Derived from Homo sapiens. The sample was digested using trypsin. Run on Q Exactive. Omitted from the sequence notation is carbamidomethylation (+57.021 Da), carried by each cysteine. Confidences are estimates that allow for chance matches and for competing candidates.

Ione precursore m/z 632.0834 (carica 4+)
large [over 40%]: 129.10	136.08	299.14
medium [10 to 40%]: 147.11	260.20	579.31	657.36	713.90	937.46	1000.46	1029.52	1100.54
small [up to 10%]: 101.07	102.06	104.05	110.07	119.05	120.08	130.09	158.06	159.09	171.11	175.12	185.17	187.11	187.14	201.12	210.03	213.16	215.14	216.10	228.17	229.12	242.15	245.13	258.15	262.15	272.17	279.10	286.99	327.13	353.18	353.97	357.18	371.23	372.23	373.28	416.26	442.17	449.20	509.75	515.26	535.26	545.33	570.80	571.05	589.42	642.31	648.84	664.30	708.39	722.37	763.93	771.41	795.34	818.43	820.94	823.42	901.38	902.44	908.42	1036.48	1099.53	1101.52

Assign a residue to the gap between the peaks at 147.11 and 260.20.
The residue matching the gap of 113.09 is leucine or isoleucine (L/I), residue mass 113.08.

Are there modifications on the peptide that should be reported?
The answer is no.

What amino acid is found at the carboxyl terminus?
Lysine [K].

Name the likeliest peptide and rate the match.
1. VKETTYYDVLGVKPNATQEELK: confident

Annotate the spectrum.
101.07 imm. Q, 102.06 imm. E, 129.10 y1-H2O, 130.09 y1-NH3, 136.08 imm. Y, 147.11 y1, 171.11 int(LG), 185.17 int(VL-CO), 213.16 int(VL), 228.17 b2, 258.15 int(KE), 260.20 y2, 279.10 int(YD), 299.14 int(YY-CO), 327.13 int(YY), 371.23 y3-H2O, 515.26 y9 2+, 570.80 y10-NH3 2+, 579.31 y10 2+, 648.84 y12-NH3 2+, 657.36 y12 2+, 713.90 y13 2+, 722.37 b6, 818.43 y7, 820.94 y15 2+, 1000.46 b8, 1029.52 y9, 1099.53 b9

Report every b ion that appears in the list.
b2, b6, b8 and b9.

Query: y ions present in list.
y1, y2, y7, y9, y10, y12, y13 and y15.

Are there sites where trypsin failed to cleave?
Cleavage was missed after K2, for a total of 1.